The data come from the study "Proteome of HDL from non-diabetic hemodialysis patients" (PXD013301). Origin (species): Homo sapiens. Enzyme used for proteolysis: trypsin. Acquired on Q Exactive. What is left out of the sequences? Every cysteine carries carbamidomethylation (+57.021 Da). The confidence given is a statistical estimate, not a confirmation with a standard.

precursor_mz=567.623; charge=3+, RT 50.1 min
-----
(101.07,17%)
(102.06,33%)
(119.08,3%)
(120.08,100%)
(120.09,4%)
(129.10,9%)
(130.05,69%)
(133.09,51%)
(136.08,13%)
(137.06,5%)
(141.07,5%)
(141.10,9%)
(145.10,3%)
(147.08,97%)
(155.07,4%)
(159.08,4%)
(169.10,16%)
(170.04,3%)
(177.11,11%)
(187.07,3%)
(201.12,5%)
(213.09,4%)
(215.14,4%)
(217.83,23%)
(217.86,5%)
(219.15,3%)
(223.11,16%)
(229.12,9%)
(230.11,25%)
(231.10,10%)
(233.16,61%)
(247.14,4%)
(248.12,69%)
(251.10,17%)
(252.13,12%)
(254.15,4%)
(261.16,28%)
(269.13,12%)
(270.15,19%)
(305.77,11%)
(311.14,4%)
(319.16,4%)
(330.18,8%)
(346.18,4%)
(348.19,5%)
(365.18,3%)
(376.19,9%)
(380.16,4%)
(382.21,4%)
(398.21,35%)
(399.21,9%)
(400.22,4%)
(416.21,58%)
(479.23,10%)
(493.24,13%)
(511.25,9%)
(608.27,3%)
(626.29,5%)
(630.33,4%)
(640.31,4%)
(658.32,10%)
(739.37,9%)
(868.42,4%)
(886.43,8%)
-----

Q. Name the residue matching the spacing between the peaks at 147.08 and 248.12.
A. The gap is 101.04, which matches threonine (T), residue mass 101.05.

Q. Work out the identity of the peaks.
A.
  147.08 y1 +Q
  248.12 y2 +T
  319.16 y3 +A
  416.21 y4 +P
  261.16 b2 +FL
  348.19 b3 +S
  511.25 b4 +Y
  658.32 b5 +F
  886.43 b7 +VE
  130.05 y1-NH3
  230.11 y2-H2O
  231.10 y2-NH3
  330.18 b3-H2O
  493.24 b4-H2O
  640.31 b5-H2O
  739.37 b6-H2O
  868.42 b7-H2O
  233.16 a2
  141.07 int. GT-H2O
  141.10 int. PA-CO
  159.08 int. GT
  169.10 int. PA
  201.12 int. LS
  219.15 int. FV-CO
  223.11 int. SY-CO
  229.12 int. VE
  247.14 int. FV
  251.10 int. SY
  252.13 int. PAT-H2O
  270.15 int. PAT
  311.14 int. YF
  376.19 int. FVE
  400.22 int. LGTQ
  101.07 immonium Q
  102.06 immonium E
  120.08 immonium F
  136.08 immonium Y

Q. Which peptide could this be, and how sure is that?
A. FLSYFVELGTQPATQ
Conf.: 99%

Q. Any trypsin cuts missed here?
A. Count: 0.

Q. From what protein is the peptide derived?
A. Apolipoprotein A-II (APOA2, P02652), residues 86 to 100.